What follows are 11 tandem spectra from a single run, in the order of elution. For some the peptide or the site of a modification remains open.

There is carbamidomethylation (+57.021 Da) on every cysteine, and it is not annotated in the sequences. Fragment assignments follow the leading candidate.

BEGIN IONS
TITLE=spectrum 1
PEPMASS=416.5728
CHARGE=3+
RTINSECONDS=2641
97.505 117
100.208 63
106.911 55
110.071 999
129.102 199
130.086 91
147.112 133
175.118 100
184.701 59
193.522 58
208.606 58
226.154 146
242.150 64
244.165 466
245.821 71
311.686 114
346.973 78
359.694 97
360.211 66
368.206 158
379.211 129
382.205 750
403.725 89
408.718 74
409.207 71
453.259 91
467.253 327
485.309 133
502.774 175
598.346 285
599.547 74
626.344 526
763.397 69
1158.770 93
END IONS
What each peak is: y1 147.112, y2 244.165, y5 485.309, y6^2+ 311.686, b3^2+ 208.606, b5 626.344, b6 763.397, b6^2+ 382.205, b8^2+ 467.253, b9^2+ 502.774, y1-H2O 129.102, y1-NH3 130.086, y2-H2O 226.154, b7-H2O^2+ 408.718, b7-NH3^2+ 409.207, a5 598.346, internal-AVA 242.150, internal-HAVA 379.211, imm. H 110.071
Top hit: QRMPIHAVAPK (99%)
Elemental formula: C55H94N18O13S | Explained intensity: 79%

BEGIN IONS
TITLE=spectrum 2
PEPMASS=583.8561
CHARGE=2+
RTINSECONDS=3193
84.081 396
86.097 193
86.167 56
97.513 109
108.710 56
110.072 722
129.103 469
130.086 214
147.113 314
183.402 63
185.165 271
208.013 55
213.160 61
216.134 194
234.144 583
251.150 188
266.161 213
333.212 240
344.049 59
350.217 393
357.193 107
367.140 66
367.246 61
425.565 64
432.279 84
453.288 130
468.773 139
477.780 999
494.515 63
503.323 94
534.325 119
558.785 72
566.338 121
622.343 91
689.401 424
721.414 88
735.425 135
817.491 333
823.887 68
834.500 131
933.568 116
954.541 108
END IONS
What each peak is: y1 147.113, y2 234.144, y3 333.212, y4 432.279, y5 503.323, y6 689.401, y7 817.491, y8 954.541, y8^2+ 477.780, y9^2+ 534.325, b2 213.160, b3 350.217, b6 735.425, b7 834.500, b8 933.568, y1-H2O 129.103, y1-NH3 130.086, y2-H2O 216.134, y8-H2O^2+ 468.773, a2 185.165, internal-LH 251.150, internal-HK 266.161, internal-WAV 357.193, imm. K-NH3 84.081, imm. L/I 86.097, imm. H 110.072
Top hit: VLHKWAVVSK (99%)
Elemental formula: C56H91N15O12 | Explained intensity: 86%

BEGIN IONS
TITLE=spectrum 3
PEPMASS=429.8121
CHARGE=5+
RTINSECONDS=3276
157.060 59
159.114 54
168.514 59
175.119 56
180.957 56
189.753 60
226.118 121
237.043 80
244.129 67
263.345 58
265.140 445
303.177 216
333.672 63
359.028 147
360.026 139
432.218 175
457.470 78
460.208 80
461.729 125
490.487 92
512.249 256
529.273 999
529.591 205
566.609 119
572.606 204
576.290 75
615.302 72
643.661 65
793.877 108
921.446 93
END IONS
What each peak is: y1 175.119, y2 303.177, y3 432.218, y4 529.273, y4^2+ 265.140, y5^2+ 333.672, y14^2+ 793.877, y14^3+ 529.591, y15^3+ 572.606, y16^3+ 615.302, y4-NH3 512.249, a2 159.114, internal-DK 244.129
Top hit: VSDKEGVDRFASSTHPEQR (90%)
Elemental formula: C89H141N29O33 | Explained intensity: 66%

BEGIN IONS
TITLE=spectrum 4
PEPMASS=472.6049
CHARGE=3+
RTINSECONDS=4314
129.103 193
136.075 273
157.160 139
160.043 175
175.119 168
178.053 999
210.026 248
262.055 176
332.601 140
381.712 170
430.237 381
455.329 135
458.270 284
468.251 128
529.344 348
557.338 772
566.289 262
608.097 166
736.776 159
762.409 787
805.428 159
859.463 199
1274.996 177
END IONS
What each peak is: y1 175.119, y4 566.289, y6 762.409, y6^2+ 381.712, y7 859.463, y7^2+ 430.237, b4 458.270, b5 557.338, a5 529.344, imm. Y 136.075
Top hit: RVTTVPPVEVYR (90%)
Elemental formula: C64H106N18O18 | Explained intensity: 55%

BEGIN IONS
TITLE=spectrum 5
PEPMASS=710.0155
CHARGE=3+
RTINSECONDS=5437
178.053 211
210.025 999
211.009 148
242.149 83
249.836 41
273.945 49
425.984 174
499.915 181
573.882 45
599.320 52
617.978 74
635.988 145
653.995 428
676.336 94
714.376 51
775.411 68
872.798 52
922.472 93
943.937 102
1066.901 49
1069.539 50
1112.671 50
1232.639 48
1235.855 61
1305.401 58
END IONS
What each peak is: y6 676.336, y7 775.411, y8 922.472, y9 1069.539, y10^2+ 599.320, y16^2+ 943.937, b2 242.149
Top hit: LQENSETEKFFVNTTGQR (90%)
Elemental formula: C91H142N26O33 | Explained intensity: 16%

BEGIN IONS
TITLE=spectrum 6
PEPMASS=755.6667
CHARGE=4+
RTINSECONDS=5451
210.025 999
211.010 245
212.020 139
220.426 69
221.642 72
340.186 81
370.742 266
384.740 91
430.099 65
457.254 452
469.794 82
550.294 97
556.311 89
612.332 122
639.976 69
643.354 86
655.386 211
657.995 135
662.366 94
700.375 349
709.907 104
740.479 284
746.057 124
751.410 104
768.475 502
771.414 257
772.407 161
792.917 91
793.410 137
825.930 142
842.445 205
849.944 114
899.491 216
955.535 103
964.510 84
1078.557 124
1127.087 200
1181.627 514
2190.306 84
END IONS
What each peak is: y4 457.254, y5 556.311, y6 643.354, y7 700.375, y8 771.414, y9 842.445, y10 955.535, y12 1181.627, y15^2+ 792.917, b6 655.386, b7 768.475, b7^2+ 384.740, b11^2+ 612.332, b13-NH3^2+ 709.907, a7 740.479, precursor-NH3^4+ 751.410, internal-PEL 340.186
Top hit: IRDKAAIPTQEVLM[+15.9949]QKPELAAGSVPNAR (90%)
Elemental formula: C130H223N39O41S | Explained intensity: 50%

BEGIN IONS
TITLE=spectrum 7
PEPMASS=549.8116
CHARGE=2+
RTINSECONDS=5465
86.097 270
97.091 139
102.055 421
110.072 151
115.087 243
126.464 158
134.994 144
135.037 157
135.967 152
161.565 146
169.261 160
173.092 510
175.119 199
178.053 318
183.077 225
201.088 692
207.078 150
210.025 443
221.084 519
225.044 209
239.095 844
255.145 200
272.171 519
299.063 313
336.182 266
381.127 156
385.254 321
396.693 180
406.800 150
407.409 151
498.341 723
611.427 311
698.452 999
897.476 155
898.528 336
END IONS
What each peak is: y1 175.119, y2 272.171, y3 385.254, y4 498.341, y5 611.427, y6 698.452, y8 898.528, b2 201.088, y2-NH3 255.145, b2-H2O 183.077, a1 102.055, a2 173.092, imm. L/I 86.097
Top hit: EAAESILLPR (99%)
Elemental formula: C48H83N13O16 | Explained intensity: 52%

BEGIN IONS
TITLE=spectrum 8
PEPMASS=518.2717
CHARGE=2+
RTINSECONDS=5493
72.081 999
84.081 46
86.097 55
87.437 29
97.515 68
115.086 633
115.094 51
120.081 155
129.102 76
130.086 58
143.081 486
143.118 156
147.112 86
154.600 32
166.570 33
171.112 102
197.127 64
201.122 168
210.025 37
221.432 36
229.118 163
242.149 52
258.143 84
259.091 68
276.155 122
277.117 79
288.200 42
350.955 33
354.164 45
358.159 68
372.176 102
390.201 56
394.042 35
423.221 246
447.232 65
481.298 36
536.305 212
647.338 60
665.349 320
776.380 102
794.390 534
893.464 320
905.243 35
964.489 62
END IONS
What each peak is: y1 147.112, y2 276.155, y3 423.221, y4 536.305, y5 665.349, y6 794.390, y7 893.464, y7^2+ 447.232, y8 964.489, b2 143.081, b3 242.149, y1-H2O 129.102, y1-NH3 130.086, y2-H2O 258.143, y5-H2O 647.338, y6-H2O 776.380, a2 115.086, internal-AV-CO 143.118, internal-AV 171.112, internal-VE-CO 201.122, internal-VE 229.118, internal-EE 259.091, internal-FE 277.117, internal-EEL-H2O 354.164, internal-VEE 358.159, internal-EEL 372.176, internal-ELF 390.201, imm. V 72.081, imm. K-NH3 84.081, imm. L/I 86.097, imm. F 120.081
Top hit: AAVEELFEK (99%)
Elemental formula: C47H74N10O16 | Explained intensity: 92%

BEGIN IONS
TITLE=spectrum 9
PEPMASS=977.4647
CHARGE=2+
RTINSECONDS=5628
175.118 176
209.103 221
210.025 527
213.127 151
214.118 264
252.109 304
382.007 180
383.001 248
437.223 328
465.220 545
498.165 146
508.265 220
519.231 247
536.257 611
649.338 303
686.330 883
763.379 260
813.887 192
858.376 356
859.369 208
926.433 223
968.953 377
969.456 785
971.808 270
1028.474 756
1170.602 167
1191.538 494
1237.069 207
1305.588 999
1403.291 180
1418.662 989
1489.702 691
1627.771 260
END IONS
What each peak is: y1 175.118, y5 686.330, y7 858.376, y9 1028.474, y10 1191.538, y11 1305.588, y12 1418.662, y13 1489.702, y14^2+ 813.887, b2 214.118, b4 465.220, b5 536.257, b6 649.338, b7 763.379, b8 926.433, b5-NH3 519.231, a4 437.223, a5 508.265, precursor-NH3^2+ 968.953, internal-HA 209.103, internal-NH 252.109, precursor-NH3^2+ isotope 969.456
Top hit: NVNHALNYGIGDYAYNR (50%) or NVNHAINYGIGDYAYNR (50%)
I/L variants: identical fragment masses.

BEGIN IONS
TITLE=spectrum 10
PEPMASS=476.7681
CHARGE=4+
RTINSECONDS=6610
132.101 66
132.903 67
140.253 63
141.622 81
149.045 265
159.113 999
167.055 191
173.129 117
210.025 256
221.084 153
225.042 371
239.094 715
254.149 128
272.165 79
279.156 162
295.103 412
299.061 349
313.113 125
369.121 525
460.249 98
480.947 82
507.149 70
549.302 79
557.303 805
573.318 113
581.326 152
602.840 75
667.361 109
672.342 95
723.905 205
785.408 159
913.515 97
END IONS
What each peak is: y4 460.249, y5 557.303, y5^2+ 279.156, y6 672.342, y7 785.408, y8 913.515, y10^2+ 602.840, y11^2+ 667.361, y12^2+ 723.905, y15^3+ 573.318, a2 159.113, internal-EKYK 549.302
Top hit: SVASLIEKYKLDPSTPR (99%)
Elemental formula: C85H142N22O27 | Explained intensity: 41%

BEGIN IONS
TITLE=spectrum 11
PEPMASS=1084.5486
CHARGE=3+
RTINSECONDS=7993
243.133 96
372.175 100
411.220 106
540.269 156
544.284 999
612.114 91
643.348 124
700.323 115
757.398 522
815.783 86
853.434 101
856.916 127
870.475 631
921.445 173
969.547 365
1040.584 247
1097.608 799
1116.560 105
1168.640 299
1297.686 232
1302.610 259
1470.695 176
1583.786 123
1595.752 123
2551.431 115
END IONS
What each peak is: y6 544.284, y7 643.348, y8 757.398, y9 870.475, y10 969.547, y11 1040.584, y12 1097.608, y13 1168.640, y14 1297.686, b12 1302.610, b13^2+ 700.323, b14 1470.695, b15 1583.786, b16^2+ 856.916, b17^2+ 921.445, internal-IE 243.133, internal-IEE 372.175, internal-PAIE 411.220, internal-PAIEE 540.269
Top hit: LGCSVDDLKEANPAIEELEAGAVLNVPGGASR (90%)
Elemental formula: C137H227N39O50S | Explained intensity: 90%

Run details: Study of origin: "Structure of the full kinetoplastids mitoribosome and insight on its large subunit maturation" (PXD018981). Species listed for the study: Leishmania tarentolae and Trypanosoma cruzi cruzi. Enzyme used for proteolysis: trypsin. Analysis was carried out on Q Exactive.